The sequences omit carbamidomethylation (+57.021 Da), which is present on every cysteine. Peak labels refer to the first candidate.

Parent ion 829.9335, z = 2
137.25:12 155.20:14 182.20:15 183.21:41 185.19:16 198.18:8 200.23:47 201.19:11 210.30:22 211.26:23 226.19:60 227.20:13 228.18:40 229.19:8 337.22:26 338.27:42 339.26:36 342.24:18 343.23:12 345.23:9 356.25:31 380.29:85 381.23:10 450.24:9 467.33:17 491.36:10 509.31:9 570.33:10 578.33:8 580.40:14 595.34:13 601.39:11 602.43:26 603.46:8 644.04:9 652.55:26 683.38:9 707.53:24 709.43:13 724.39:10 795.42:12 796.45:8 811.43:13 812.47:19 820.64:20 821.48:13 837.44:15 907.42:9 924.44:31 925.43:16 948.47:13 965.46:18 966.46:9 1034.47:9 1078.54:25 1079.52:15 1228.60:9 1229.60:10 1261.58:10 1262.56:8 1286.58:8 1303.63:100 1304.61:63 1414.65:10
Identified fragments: {"155.20": "y1+ +K[Label:13C(6)15N(2)]", "380.29": "y3+ +PQ", "509.31": "y4+ +E", "580.40": "y5+ +A", "709.43": "y6+ +E", "837.44": "y7+ +Q", "965.46": "y8+ +Q", "1078.54": "y9+ +L", "1303.63": "y11+ +PQ", "652.55": "y11++", "228.18": "b2+ +QV", "356.25": "b3+ +Q", "491.36": "y4-H2O+", "948.47": "y8-NH3+", "1286.58": "y11-NH3+", "211.26": "b2-NH3+", "338.27": "b3-H2O+", "1261.58": "b11-H2O+", "200.23": "a2+", "381.23": "y3+ isotope", "966.46": "y8+ isotope", "1262.56": "b11-H2O+ isotope", "1304.61": "y11+ isotope"}
Match: QVQPQLQQEAEPQK[Label:13C(6)15N(2)]
How sure: high
Chemical formula: C64[13C]6H115N19[15N]2O25 | Monoisotopic mass: 1657.8515 Da | Precursor error: +0.6 ppm | Matched intensity: 49% | Protein: Cip1-interacting zinc finger protein (CIZ1, Q9ULV3) | Location: 360-373 | Species: Homo sapiens | Observed mass: 1657.852 Da | Stretches of unproven order: Q1-V2, P4-Q5, P12-Q13

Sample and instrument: The sample was sourced from Homo sapiens. The spectra were recorded on Orbitrap Fusion. The fragment scans are low resolution (about ±0.5 m/z).